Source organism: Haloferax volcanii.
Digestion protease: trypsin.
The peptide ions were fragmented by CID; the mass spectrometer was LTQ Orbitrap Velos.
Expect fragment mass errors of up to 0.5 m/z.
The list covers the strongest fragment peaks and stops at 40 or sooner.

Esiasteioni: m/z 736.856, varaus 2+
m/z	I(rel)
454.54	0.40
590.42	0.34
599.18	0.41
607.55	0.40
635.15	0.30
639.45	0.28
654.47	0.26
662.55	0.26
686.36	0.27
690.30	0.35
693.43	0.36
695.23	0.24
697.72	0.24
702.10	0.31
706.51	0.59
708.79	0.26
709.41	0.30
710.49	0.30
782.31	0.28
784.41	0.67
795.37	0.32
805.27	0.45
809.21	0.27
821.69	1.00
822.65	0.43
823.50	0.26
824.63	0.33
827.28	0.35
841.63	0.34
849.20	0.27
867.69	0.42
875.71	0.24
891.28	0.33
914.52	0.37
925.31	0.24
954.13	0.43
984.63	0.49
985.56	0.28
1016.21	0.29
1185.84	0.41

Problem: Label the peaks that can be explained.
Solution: y5 at 607.55, y6 at 706.51, y7 at 821.69, y8 at 984.63, y10 at 1185.84, y12(2+) at 686.36, y7 13C at 822.65, y8 13C at 985.56

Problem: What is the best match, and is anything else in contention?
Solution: TGENSYDVYVVAR
Estimated confidence: secure, 99%
Also possible: none close

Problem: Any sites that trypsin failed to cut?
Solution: It has none.

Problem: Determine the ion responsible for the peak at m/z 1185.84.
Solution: You are looking at y10 at m/z 1185.84, which corresponds to the last 10 residues (NSYDVYVVAR), charge 1+.

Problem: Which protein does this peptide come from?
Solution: Cytochrome c oxidase subunit II (JK351_10205, A0A8T5CBH5), residues 63 to 75 (other genes whose proteins hold it: 1).

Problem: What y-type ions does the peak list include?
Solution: y5, y6, y7, y8, y10 and y12.